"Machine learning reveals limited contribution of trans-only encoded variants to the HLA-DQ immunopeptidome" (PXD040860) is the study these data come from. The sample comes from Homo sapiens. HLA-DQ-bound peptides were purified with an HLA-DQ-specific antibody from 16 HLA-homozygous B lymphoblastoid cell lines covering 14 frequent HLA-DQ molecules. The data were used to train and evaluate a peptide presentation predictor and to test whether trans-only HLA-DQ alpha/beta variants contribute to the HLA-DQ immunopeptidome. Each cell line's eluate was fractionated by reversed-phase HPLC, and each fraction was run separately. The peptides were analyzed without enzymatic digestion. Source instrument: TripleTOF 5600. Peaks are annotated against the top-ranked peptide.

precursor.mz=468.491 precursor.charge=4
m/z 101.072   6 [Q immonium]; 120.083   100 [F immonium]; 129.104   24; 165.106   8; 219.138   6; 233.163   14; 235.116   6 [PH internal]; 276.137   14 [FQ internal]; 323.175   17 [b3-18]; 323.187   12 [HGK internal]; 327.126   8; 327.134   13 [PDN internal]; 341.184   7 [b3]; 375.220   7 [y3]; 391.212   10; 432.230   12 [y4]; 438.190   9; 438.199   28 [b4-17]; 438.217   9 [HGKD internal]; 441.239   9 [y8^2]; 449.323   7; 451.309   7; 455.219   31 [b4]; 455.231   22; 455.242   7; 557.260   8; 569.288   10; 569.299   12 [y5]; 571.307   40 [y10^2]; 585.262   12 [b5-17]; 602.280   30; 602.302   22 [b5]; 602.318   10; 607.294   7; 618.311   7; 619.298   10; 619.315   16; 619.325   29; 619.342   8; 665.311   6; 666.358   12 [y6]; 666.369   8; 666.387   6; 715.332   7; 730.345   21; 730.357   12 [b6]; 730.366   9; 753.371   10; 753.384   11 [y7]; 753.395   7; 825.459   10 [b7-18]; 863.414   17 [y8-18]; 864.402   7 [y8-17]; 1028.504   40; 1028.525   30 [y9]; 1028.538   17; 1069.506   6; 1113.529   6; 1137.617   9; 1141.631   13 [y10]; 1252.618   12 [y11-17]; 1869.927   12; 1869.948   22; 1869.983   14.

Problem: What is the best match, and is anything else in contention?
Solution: KPDNFQLFQSPHGKDL (0.99)